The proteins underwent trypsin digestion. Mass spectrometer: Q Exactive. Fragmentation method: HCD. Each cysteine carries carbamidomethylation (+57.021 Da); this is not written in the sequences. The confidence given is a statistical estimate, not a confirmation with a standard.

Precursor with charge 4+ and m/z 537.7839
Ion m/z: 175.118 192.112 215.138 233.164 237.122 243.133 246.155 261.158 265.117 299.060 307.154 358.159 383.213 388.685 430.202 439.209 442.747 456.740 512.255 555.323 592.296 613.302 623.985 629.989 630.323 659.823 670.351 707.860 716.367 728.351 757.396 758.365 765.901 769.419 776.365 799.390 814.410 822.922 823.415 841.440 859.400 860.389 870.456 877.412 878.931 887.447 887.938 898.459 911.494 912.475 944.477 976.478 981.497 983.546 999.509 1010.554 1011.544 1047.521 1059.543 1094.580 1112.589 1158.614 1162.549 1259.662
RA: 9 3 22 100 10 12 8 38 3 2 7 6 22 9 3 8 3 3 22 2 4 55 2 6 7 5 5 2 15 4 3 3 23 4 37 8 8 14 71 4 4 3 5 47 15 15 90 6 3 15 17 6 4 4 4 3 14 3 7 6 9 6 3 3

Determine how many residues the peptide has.
18 residues.

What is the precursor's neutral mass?
2147.106 Da, obtained as 4 × (m/z − 1.00728).

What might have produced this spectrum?
IFLEN[Deamidated]VIRDAVTYTEHAR
Probability correct: 95%
Other contenders: none

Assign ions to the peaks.
175.118: y1, 246.155: y2, 383.213: y3, 192.112: y3^2, 512.255: y4, 613.302: y5, 307.154: y5^2, 776.365: y6, 388.685: y6^2, 877.412: y7, 439.209: y7^2, 976.478: y8, 1047.521: y9, 1162.549: y10, 659.823: y11^2, 716.367: y12^2, 765.901: y13^2, 823.415: y14^2, 887.938: y15^2, 592.296: y15^3, 944.477: y16^2, 629.989: y16^3, 261.158: b2, 859.400: y7-H2O, 860.389: y7-NH3, 430.202: y7-H2O^2, 707.860: y12-NH3^2, 814.410: y14-H2O^2, 878.931: y15-H2O^2, 233.164: a2, 215.138: int LE-CO, 237.122: int TY-CO, 243.133: int LE, 265.117: int TY, 358.159: int LEN[Deamidated], 630.323: y16^3 M+1

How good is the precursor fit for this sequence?
Using the theoretical m/z of 537.7826, one obtains an error of +2.5 ppm.

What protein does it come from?
Histone H4 (LOC104249611, A0A1U7Z0C3, Nicotiana sylvestris), residues 61 to 78 (not unique: other genes encoding it, 7).

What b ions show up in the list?
b2.

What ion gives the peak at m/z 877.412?
Ion y7 is the peak at m/z 877.412: the last 7 residues (TYTEHAR), charge 1+.